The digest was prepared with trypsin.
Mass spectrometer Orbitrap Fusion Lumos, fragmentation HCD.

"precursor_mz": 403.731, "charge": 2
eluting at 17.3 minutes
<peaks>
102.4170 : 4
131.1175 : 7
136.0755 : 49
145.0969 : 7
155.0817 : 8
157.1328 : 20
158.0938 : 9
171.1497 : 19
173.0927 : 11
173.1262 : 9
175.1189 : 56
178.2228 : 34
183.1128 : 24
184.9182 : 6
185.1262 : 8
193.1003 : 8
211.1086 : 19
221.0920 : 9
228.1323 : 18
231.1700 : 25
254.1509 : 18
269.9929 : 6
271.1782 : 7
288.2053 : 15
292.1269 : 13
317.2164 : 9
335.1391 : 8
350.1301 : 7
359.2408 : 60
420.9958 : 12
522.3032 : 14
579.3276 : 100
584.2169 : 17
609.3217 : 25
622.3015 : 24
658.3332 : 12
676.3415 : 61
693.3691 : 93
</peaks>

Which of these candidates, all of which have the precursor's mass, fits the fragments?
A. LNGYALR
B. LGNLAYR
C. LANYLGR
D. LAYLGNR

A, peptide LNGYALR. The number of matched b and y ions is 7 for A, 3 for B, 3 for C and 3 for D.

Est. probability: 99%
What each peak is:
136.0755  imm(Y)
158.0938  y1-NH3+
175.1189  y1+
211.1086  b2-NH3+
221.0920  int. GY
228.1323  b2+
271.1782  y2-NH3+
288.2053  y2+
359.2408  y3+
522.3032  y4+
579.3276  y5+
676.3415  y6-NH3+
693.3691  y6+